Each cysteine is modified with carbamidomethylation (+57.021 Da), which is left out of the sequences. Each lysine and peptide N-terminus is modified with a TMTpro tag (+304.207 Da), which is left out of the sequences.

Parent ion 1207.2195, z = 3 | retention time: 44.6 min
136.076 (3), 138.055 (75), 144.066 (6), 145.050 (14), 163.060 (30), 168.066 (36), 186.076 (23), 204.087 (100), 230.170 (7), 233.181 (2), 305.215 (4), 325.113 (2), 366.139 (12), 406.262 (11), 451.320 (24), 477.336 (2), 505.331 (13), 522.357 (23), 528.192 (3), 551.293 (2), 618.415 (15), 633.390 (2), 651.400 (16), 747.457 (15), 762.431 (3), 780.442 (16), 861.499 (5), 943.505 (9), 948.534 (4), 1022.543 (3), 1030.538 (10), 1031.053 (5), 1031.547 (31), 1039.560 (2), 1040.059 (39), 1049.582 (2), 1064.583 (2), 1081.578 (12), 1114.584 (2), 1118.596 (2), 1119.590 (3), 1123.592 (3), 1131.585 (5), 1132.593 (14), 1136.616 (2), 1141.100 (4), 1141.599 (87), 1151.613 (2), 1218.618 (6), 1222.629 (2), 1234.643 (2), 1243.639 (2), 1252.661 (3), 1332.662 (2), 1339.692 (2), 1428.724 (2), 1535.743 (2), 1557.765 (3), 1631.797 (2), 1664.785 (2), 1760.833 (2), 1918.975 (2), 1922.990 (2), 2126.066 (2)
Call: TVLEN(+1540.53)STSYEEAK
P(correct): 90%
Calculated mass: 3618.6314 Da; Error: +1.5 ppm; Backbone bonds with an ion: 12 of 12; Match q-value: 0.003; Organism: Homo sapiens
Explained peaks: 136.08 is Imm-Y, 138.06 is oxonium HexNAc fragment, 144.07 is oxonium HexNAc fragment, 168.07 is oxonium HexNAc-2H2O, 186.08 is oxonium HexNAc-H2O, 204.09 is oxonium HexNAc, 305.22 is intact tag, 366.14 is oxonium HexHexNAc, 406.26 is b(1)+, 451.32 is y(1)+, 477.34 is a(2)+, 505.33 is b(2)+, 522.36 is y(2)+, 528.19 is oxonium Hex2HexNAc, 618.42 is b(3)+, 633.39 is y(3)-H2O+, 651.40 is y(3)+, 747.46 is b(4)+, 762.43 is y(4)-H2O+, 780.44 is y(4)+, 861.50 is b(5)+, 943.51 is y(5)+, 948.53 is b(6)+, 1030.54 is y(6)+, 1040.06 is Y0++, 1049.58 is b(7)+, 1118.60 is b(8)-H2O+, 1119.59 is b(8)-NH3+, 1131.59 is y(7)+, 1136.62 is b(8)+, 1141.60 is Y1++, 1218.62 is y(8)+, 1332.66 is y(9)+, 1428.72 is b(10)+, 1557.77 is b(11)+

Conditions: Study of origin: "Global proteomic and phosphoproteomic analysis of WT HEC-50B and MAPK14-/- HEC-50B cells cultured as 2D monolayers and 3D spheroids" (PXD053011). The sample was taken from Homo sapiens. Conditions of this sample: strain: HEC-50B; material: cells; time: 12 days culture; extract: phosphopeptides (Fe-NTA enrichment); mixed conditions: wild type and MAPK14 knockout, 2D monolayer and 3D spheroid; fraction: 3. Enzyme: trypsin. Tandem mass spectra were obtained on Orbitrap Exploris 480 by means of HCD fragmentation.